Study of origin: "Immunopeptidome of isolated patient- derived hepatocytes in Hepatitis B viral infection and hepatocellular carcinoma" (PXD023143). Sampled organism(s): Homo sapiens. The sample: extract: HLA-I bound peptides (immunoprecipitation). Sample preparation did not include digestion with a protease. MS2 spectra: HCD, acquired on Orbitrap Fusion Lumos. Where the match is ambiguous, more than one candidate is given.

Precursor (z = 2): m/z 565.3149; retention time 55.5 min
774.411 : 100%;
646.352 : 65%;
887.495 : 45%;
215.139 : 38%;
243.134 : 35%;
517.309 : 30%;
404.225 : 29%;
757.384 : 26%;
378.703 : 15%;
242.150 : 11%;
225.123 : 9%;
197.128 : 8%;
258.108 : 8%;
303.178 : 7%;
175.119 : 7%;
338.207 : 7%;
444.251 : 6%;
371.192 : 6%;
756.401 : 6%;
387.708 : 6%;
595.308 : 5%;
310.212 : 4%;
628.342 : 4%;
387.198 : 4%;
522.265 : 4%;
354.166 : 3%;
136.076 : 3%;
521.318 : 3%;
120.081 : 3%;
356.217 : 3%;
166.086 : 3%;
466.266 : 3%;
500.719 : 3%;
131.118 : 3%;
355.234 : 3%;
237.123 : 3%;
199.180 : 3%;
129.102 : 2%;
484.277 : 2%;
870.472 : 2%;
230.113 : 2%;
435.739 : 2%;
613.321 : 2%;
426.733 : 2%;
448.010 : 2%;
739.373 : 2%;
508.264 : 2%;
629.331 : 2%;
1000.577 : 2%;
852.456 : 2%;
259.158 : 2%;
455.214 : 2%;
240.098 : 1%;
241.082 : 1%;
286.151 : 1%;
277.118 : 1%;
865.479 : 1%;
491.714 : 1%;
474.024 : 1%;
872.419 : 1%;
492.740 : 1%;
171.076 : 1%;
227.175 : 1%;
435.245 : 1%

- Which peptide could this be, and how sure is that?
  ELIQEITQR
Probability: 99%
Other candidates: none found

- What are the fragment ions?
  y1 175.119
LI-CO internal 199.180
a2 215.139
b2-H2O 225.123
LI internal 227.175
TQ internal 230.113
QE-H2O internal 240.098
IQ internal 242.150
b2 243.134
QE internal 258.108
y4++ 259.158
y2-NH3 286.151
y2 303.178
b3-H2O 338.207
LIQ internal 355.234
b3 356.217
IQE internal 371.192
y6-H2O++ 378.703
y3-NH3 387.198
y6++ 387.708
y3 404.225
y7-H2O++ 435.245
y7-NH3++ 435.739
y7++ 444.251
b4-H2O 466.266
b4 484.277
y4 517.309
b5-H2O 595.308
b5 613.321
y5-H2O 628.342
y5-NH3 629.331
y5 646.352
y6-H2O 756.401
y6-NH3 757.384
y6 774.411
y7-NH3 870.472
y7 887.495
y8 1000.577

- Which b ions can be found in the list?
  b2, b3, b4 and b5.

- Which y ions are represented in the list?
  y1, y2, y3, y4, y5, y6, y7 and y8.

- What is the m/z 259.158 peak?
  The ion at m/z 259.158 is y4++, corresponding to the last 4 residues (ITQR), charge 2+.